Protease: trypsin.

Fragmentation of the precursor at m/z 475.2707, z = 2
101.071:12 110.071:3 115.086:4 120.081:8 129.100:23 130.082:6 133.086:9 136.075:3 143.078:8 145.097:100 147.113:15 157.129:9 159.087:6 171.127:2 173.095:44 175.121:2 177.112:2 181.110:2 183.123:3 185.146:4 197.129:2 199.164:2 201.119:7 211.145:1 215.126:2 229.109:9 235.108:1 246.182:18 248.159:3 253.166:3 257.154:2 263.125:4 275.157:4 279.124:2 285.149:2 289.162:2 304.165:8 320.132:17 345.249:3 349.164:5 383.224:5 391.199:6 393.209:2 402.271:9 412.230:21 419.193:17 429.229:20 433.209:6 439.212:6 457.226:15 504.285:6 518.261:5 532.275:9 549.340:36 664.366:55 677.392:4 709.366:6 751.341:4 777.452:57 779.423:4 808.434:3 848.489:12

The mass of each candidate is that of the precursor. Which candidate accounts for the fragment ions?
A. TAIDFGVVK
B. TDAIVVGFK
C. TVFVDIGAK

Option: A; peptide: TAIDFGVVK.

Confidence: 99%
Identified fragments:
imm. F: 120.081
a2: 145.097
y1: 147.113
b2: 173.095
y2: 246.182
internal-FGV: 304.165
y3: 345.249
y4: 402.271
internal-DFGV: 419.193
internal-IDFG: 433.209
y5: 549.340
y6: 664.366
y7: 777.452
y8: 848.489